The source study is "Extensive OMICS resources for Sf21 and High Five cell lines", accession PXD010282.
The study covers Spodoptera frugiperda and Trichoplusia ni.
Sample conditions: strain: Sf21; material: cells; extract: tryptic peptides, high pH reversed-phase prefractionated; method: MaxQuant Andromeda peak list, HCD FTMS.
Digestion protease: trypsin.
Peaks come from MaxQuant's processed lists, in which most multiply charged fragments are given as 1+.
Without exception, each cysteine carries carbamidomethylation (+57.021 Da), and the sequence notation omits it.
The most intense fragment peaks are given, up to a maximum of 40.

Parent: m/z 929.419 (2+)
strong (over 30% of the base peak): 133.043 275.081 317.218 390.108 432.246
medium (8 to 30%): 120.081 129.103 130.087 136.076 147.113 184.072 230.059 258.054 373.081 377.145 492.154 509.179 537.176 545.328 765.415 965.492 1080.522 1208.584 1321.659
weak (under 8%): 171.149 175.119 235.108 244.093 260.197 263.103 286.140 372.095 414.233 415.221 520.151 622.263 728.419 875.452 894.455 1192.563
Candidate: CNDFLQDAEGYLN[+0.9840]GLK (99%)
Measured neutral mass: 1856.823 Da
Order not fixed by the main ion series: C1-N2, G10-Y11
What each peak is:
120.081	F immonium
129.103	y1-H2O+
130.087	y1-NH3+
133.043	a1+
136.076	Y immonium
147.113	y1+
235.108	internal DF-CO
244.093	internal QD
258.054	b2-NH3+
260.197	y2+
263.103	internal DF
275.081	b2+
286.140	internal LN[+0.9840]G
317.218	y3+
372.095	b3-H2O+
373.081	b3-NH3+
377.145	internal NDF
390.108	b3+
414.233	y4-H2O+
415.221	y4-NH3+
432.246	y4+
509.179	a4+
520.151	b4-NH3+
537.176	b4+
545.328	y5+
765.415	y7+
894.455	y8+
965.492	y9+
1080.522	y10+
1208.584	y11+
1321.659	y12+